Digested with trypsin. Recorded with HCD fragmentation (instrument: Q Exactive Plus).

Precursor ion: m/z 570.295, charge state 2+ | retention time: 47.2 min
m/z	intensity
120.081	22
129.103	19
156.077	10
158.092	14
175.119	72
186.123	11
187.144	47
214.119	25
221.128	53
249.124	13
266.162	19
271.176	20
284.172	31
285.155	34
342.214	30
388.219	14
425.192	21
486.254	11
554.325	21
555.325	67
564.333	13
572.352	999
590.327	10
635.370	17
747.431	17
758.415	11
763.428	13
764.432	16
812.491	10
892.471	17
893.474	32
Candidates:
#1 TFEQAAGFLR [0.35]
Measured neutral mass: 1138.575 Da
Fragment annotation:
120.081  imm(F)
158.092  y1-NH3+
175.119  y1+
221.128  a2+
249.124  b2+
271.176  y2-NH3+